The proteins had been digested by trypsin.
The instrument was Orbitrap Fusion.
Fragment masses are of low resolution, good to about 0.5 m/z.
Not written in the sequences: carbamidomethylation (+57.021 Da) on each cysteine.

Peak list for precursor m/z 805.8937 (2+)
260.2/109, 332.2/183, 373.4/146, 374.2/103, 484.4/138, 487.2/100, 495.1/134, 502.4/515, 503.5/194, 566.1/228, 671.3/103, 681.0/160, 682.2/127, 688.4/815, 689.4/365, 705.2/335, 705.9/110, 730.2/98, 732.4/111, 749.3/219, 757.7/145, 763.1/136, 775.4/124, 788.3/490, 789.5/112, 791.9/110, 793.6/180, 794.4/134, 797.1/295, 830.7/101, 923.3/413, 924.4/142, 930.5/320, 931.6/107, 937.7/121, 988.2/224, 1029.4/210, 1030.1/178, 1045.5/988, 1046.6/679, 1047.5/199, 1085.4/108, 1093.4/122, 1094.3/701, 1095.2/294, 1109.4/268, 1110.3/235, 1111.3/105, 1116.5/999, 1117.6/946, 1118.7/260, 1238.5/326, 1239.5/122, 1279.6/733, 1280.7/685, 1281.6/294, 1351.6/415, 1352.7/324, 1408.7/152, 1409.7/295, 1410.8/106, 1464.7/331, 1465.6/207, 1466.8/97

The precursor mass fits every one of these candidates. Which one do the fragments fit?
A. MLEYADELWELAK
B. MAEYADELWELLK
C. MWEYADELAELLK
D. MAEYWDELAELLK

Choice B (MAEYADELWELLK). The number of matched b and y ions is 4 for A, 19 for B, 9 for C and 15 for D.

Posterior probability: 0.99
Fragment matches: y2+ = 260.2, y3+ = 373.4, y4+ = 502.4, y5+ = 688.4, y7+ = 930.5, y8+ = 1045.5, y9+ = 1116.5, y10+ = 1279.6, y11+ = 1408.7, y11++ = 705.2, b3+ = 332.2, b4+ = 495.1, b5+ = 566.1, b8+ = 923.3, b9+ = 1109.4, b10+ = 1238.5, b11+ = 1351.6, b12+ = 1464.7, y5-NH3+ = 671.3, p-H2O++ = 797.1, y4+ M+1 = 503.5, y5+ M+1 = 689.4, b8+ M+1 = 924.4, y7+ M+1 = 931.6, y8+ M+1 = 1046.6, b9+ M+1 = 1110.3, b10+ M+1 = 1239.5, y10+ M+1 = 1280.7, b11+ M+1 = 1352.7, b12+ M+1 = 1465.6